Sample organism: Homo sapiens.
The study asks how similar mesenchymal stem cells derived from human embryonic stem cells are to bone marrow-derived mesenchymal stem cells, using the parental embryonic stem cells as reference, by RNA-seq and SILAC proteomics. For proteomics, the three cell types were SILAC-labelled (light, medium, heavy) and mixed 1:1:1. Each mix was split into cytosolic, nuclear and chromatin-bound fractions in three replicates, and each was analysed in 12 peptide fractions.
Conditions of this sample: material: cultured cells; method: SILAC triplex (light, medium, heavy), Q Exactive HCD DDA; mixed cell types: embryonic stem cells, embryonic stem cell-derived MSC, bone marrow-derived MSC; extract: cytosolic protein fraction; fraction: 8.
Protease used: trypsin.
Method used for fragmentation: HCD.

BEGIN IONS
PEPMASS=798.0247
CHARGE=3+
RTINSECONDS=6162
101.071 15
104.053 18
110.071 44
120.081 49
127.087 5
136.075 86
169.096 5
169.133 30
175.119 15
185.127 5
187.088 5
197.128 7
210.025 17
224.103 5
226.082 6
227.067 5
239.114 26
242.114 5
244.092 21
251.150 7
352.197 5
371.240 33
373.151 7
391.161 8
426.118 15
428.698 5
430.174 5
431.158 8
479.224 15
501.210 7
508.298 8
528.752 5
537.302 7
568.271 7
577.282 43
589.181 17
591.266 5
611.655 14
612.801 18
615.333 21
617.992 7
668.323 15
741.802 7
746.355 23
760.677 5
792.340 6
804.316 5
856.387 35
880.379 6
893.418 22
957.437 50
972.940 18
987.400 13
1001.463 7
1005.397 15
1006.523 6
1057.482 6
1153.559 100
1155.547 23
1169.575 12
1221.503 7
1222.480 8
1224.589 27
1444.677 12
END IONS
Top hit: QDFGPSGMQGYAPVTGMC[Carbamidomethyl]HPVR
Assignment confidence: 0.70
Next best: QDFGPAGM[Oxidation]QGYAPVTGMC[Carbamidomethyl]HPVR - 0.20
Interpreted peaks (top candidate):
a(1): 101.071
imm(M): 104.053
imm(H): 110.071
imm(F): 120.081
imm(Y): 136.075
int AP: 169.096
int PV-CO: 169.133
y(1): 175.119
int PV: 197.128
int GPS-H2O: 224.103
b(2)-H2O: 226.082
b(2)-NH3: 227.067
int GPS: 242.114
b(2): 244.092
y(3): 371.240
b(3)-H2O: 373.151
b(3): 391.161
y(7)^2+: 428.698
b(4)-H2O: 430.174
b(4)-NH3: 431.158
y(8)^2+: 479.224
int PSGMQ: 501.210
y(4): 508.298
y(9)^2+: 528.752
y(10)-H2O^2+: 568.271
y(10)^2+: 577.282
y(11)^2+: 612.801
y(5): 668.323
precursor-NH3^3+: 792.340
y(7): 856.387
y(8): 957.437
y(18)^2+: 972.940
b(10)-H2O: 987.400
y(19)^2+: 1001.463
b(10): 1005.397
y(10): 1153.559
b(12)-H2O: 1221.503
b(12)-NH3: 1222.480
y(11): 1224.589
y(13): 1444.677